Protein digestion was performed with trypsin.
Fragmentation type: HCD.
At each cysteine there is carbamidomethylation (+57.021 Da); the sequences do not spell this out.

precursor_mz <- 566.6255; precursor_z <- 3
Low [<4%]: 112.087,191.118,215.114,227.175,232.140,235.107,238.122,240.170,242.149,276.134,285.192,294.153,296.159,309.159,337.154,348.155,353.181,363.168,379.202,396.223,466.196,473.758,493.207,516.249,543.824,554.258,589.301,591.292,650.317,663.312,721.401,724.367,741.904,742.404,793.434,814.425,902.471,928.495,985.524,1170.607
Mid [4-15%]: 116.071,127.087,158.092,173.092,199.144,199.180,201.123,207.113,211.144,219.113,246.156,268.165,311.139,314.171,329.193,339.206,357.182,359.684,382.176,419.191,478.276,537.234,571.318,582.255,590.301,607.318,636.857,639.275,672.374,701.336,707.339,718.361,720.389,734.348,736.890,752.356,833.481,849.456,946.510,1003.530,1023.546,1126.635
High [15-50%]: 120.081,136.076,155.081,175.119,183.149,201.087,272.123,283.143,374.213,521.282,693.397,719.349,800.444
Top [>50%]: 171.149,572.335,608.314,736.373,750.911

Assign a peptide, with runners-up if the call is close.
1. YFAEALGPLQSFQAR	almost certain

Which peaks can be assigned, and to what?
y5 608.314
y6 736.373
a2 283.143
imm(Y) 136.076
y4 521.282
imm(F) 120.081
y6-17 719.349
y1 175.119
internal PL-28 183.149
internal GP 155.081
internal AE 201.087
y3 374.213
internal AEA 272.123
y6-18 718.361
b2 311.139
y7 849.456
y2 246.156
y6-18(2+) 359.684
b7 752.356
internal EAL 314.171
y8 946.510
internal GP-28 127.087
y1-17 158.092
y9 1003.530
internal LGP 268.165
internal SF-28 207.113
internal PL 211.144
internal AE-28 173.092
b7-18 734.348
internal FA 219.113
b3 382.176
b5 582.255
y5-18 590.301
internal FAEA 419.191
y8(2+) 473.758
internal FAE 348.155
internal LQ 242.149
internal GPLQ 396.223
internal FQ 276.134
internal FA-28 191.118
internal SF 235.107
internal EAL-18 296.159
internal QSF 363.168
a7 724.367
imm(R-17) 112.087
y8-18 928.495
a5 554.258
y9-18 985.524
b4-18 493.207
y5-17 591.292

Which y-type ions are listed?
y1, y2, y3, y4, y5, y6, y7, y8 and y9.

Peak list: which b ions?
b2, b3, b5 and b7.